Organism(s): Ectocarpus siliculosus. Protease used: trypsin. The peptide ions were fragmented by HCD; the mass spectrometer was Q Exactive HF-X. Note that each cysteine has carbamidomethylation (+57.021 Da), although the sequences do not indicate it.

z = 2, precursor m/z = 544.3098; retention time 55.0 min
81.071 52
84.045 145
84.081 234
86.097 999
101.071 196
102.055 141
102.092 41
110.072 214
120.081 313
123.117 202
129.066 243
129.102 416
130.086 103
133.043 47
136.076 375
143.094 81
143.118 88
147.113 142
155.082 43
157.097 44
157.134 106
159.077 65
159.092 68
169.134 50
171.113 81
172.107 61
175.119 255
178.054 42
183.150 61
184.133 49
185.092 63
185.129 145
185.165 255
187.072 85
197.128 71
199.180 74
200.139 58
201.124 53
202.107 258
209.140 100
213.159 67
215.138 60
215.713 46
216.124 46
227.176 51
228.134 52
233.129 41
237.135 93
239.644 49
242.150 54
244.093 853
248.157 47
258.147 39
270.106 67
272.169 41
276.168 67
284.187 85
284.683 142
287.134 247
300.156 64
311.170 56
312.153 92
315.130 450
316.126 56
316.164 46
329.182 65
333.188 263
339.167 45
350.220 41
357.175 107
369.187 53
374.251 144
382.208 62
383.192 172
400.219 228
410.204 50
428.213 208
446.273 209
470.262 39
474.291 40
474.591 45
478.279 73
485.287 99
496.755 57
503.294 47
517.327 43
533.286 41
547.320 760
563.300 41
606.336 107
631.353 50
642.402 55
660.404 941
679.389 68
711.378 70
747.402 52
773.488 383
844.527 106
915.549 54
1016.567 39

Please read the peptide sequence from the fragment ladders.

Precursor (2+) at m/z 544.3098: neutral mass 1086.605 Da.

The y ions, taken from the C-terminus, build up from water plus a proton (19.018):
y1 175.119: +156.101 = R
y2 276.168: +101.049 = T
y3 333.188: +57.020 = G
y4 446.273: +113.085 = L/I
y5 547.320: +101.047 = T
y6 660.404: +113.084 = L/I
y7 773.488: +113.084 = L/I
y8 844.527: +71.039 = A
y10 1016.567: +172.040 = a gap (could be D + G, in either order)
MH+ exceeds the last y ion by 71.05, corresponding to A

With a proton (1.007) as the starting point, the b ladder from the N-terminus reads:
b 129.066: +128.059 = a gap (could be Q, or A + G, in either order)
b 244.093: +115.027 = D
b 315.130: +71.037 = A
b 428.213: +113.083 = L/I

Across the two ladders, b 129.066 to the complement of y 1016.567: 57.01 = G

Peptide matched to the spectrum: AGDALLTIGTR, computed mass 1086.603 Da. These steps cannot tell L from I.

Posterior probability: 0.99
What each peak is:
86.097,imm. L/I
101.071,a2
129.066,b2
143.118,internal IG-CO
157.134,internal AL-CO
159.077,internal GT
171.113,internal IG
175.119,y1
185.129,internal AL
187.072,internal DA
197.128,internal LT-H2O
199.180,internal LL-CO
215.138,internal LT
227.176,internal LL
244.093,b3
276.168,y2
287.134,a4
300.156,internal DAL
315.130,b4
316.164,y3-NH3
333.188,y3
357.175,internal GDAL
400.219,a5
410.204,b5-H2O
428.213,b5
446.273,y4
547.320,y5
660.404,y6
773.488,y7
844.527,y8
1016.567,y10